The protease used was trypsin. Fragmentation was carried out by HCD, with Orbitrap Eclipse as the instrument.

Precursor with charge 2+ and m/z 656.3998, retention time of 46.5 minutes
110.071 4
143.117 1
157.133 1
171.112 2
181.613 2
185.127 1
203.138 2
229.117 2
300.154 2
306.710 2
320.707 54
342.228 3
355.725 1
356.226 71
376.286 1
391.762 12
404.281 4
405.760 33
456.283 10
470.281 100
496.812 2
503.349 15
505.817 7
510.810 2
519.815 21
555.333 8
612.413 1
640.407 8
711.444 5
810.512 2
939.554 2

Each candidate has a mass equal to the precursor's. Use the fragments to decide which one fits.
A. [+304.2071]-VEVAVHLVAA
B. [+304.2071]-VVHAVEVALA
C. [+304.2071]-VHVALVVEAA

[+304.2071]-VVHAVEVALA, option B. The number of matched b and y ions is 3 for A, 11 for B and 3 for C.

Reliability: very high, 99%
Assigned peaks:
- immonium H, 110.071
- internal-AV-CO, 143.117
- internal-AV, 171.112
- y2-H2O, 185.127
- y2, 203.138
- internal-VE, 229.117
- internal-AVE, 300.154
- a1, 376.286
- b1, 404.281
- b5++, 405.760
- b6++, 470.281
- b2, 503.349
- b7-H2O++, 510.810
- b7++, 519.815
- b8++, 555.333
- a3, 612.413
- b3, 640.407
- b4, 711.444
- b5, 810.512
- b6, 939.554